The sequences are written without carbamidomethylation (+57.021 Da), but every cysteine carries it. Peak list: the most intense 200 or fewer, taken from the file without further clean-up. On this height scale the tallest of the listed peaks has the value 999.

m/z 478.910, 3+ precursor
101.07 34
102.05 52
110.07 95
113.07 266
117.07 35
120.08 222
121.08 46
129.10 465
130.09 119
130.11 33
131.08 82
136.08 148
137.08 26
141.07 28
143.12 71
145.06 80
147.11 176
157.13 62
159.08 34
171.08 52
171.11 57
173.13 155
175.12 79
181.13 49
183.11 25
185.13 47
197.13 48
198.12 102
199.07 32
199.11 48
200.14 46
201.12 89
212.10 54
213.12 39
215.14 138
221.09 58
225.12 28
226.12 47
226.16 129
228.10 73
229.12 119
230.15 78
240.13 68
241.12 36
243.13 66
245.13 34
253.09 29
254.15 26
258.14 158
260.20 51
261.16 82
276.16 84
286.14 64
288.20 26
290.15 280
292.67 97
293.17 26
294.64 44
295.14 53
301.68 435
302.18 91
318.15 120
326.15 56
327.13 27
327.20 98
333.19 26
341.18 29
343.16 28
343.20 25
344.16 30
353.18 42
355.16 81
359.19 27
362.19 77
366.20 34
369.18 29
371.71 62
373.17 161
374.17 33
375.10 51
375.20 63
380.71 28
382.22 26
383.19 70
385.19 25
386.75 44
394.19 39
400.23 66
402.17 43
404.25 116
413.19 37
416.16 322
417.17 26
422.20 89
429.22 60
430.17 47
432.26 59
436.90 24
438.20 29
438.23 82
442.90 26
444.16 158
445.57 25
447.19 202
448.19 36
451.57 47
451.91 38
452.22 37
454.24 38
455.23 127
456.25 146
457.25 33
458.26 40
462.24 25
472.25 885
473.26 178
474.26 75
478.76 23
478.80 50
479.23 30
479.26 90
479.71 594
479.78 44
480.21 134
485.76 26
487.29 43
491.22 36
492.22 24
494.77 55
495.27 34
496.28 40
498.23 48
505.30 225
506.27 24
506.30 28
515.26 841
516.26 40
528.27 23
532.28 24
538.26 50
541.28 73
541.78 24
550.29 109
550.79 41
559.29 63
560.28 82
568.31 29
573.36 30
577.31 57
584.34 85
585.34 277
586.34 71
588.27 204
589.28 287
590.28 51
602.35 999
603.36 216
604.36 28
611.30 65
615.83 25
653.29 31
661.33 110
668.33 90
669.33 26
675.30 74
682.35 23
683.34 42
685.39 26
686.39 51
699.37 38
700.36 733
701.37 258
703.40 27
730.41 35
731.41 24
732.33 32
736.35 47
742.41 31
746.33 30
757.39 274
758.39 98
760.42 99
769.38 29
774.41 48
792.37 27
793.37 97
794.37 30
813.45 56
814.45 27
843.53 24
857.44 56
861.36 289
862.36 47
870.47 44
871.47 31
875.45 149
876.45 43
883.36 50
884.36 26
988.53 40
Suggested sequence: no reliable match
Measured neutral mass: 1433.708 Da

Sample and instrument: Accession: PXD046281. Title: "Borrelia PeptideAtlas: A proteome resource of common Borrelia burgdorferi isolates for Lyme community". Sample origin: Borreliella burgdorferi. The sample: run type: fraction series; strain: B31-5A4; extract: total proteome, high pH reversed-phase fractionation; fraction: fraction 10.